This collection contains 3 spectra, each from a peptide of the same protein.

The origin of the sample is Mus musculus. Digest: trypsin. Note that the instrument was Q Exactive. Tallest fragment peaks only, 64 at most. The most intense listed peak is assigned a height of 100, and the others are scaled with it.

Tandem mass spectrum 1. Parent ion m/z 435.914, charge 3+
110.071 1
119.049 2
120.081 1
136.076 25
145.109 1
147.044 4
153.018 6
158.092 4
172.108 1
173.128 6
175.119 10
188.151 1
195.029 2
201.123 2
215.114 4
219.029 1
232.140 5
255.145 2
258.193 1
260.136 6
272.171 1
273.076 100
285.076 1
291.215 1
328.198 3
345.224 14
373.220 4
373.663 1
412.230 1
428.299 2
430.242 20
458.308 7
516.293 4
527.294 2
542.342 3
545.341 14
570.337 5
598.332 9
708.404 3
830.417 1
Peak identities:
y1: 175.119
y2: 232.140
y3: 345.224
y4: 458.308
y5: 545.341
y6: 708.404
b1: 260.136
b2: 373.220
b3: 430.242
b4: 527.294
b5: 598.332
y1-17: 158.092
y2-17: 215.114
y3-17: 328.198
b3-18: 412.230
b7-18: 830.417
a5: 570.337
SI-28 internal: 173.128
SI internal: 201.123
immonium Y: 136.076
cleaved tag: 145.109
Top candidate: (itraq4)-DLGPAYSILGR
Probability correct: 99%

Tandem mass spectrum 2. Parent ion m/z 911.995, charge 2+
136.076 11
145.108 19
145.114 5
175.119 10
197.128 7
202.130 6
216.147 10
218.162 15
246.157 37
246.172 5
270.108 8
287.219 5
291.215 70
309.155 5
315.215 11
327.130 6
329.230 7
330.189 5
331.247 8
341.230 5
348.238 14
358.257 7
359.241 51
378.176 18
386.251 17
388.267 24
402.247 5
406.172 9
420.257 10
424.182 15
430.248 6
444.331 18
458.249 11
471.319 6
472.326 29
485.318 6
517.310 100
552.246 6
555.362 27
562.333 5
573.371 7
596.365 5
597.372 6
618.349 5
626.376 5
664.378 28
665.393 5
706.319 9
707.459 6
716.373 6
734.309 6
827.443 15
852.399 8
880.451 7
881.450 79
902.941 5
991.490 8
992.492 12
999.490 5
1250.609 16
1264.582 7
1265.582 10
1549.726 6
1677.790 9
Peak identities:
y1: 291.215
y2: 420.257
y3: 517.310
y4: 664.378
y5: 827.443
y7: 999.490
y10: 1250.609
b1: 246.157
b2: 359.241
b3: 472.326
b4: 573.371
y2-18: 402.247
b2-18: 341.230
b4-18: 555.362
a1: 218.162
a2: 331.247
a3: 444.331
PGD internal: 270.108
PGPG internal: 309.155
GPGD internal: 327.130
PGPGD internal: 424.182
immonium Y: 136.076
cleaved tag: 145.108
Top candidate: (itraq4)-TLLTPGPGDYFPEK(itraq4)
Probability correct: 99%

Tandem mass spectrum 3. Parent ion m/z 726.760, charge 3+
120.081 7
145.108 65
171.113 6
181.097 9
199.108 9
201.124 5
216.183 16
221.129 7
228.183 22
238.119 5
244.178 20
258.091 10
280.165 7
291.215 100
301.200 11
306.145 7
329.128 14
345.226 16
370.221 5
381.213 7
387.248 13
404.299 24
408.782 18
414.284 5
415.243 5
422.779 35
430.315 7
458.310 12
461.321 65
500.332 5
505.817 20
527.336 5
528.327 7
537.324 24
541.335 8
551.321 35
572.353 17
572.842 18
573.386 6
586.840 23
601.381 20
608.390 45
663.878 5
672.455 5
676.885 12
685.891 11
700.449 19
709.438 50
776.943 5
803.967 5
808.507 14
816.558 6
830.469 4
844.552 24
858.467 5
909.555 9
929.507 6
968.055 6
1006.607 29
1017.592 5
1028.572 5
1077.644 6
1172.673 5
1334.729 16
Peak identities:
y1: 291.215
y2: 404.299
y3: 461.321
y4: 608.390
y5: 709.438
y6: 808.507
y7: 909.555
y8: 1006.607
y9: 1077.644
y11: 1334.729
y12(2+): 803.967
y15(2+): 968.055
b1: 244.178
b2: 345.226
b3: 458.310
b4: 572.353
b5: 844.552
b5(2+): 422.779
b7(2+): 551.321
b8: 1172.673
b8(2+): 586.840
b10(2+): 685.891
b10-18(2+): 676.885
b12-18(2+): 776.943
a1: 216.183
a3: 430.315
a5: 816.558
GI internal: 171.113
PT-18 internal: 181.097
PT internal: 199.108
TV internal: 201.124
PC(cam) internal: 258.091
TFG internal: 306.145
PC(cam)A internal: 329.128
NK(itraq4) internal: 387.248
LNK(itraq4) internal: 500.332
TLNK(itraq4) internal: 601.381
immonium F: 120.081
cleaved tag: 145.108
Top candidate: (itraq4)-VTLNK(itraq4)PC(cam)APTVTFGIK(itraq4)
Probability correct: 99%

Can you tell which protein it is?
Ciliary microtubule associated protein 1A (Cimap1a, Q920N1).

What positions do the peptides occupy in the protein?
DLGPAYSILGR (82-92), TLLTPGPGDYFPEK (97-110), VTLNKPCAPTVTFGIK (226-241).

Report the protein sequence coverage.
The covered part amounts to 41 of 254 residues (16%).